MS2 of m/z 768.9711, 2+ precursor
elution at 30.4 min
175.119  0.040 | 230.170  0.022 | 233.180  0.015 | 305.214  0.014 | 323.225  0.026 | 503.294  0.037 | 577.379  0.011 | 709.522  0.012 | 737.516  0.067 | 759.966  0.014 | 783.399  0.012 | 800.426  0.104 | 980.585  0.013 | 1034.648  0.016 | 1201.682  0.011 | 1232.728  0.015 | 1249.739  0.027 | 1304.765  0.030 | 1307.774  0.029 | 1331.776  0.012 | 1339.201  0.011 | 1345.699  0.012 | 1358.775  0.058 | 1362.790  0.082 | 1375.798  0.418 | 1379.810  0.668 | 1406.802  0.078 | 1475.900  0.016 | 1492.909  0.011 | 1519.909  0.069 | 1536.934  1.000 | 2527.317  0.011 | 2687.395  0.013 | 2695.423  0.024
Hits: {"[+304.2071]-K[+304.2071]PAETNLR": "90%"}
Modified residues: a TMTpro tag on the N-terminus and a TMTpro tag on K1
Calculated monoisotopic mass: 1535.9281 Da
Error: -0.3 ppm
Matched intensity: 45%
Backbone bonds with an ion: 4 of 7
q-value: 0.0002
Peak assignments:
m/z 175.119: y1+
m/z 305.214: tag ion
m/z 503.294: y4+
m/z 709.522: a1+
m/z 737.516: b1+
m/z 759.966: precursor-H2O++
m/z 783.399: y7-NH3+
m/z 800.426: y7+
m/z 1034.648: b4+
m/z 1249.739: b6+
m/z 1536.934: precursor+

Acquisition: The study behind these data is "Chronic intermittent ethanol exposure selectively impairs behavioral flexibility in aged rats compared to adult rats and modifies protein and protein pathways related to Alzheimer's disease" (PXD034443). Sample source (organism): Rattus norvegicus. Recorded for this sample: material: hippocampus; time: aged (70 weeks old at start); tmt mix: ethanol gavage and water gavage rats; fraction: 8. Protease used: trypsin. Note that the instrument was Q Exactive HF.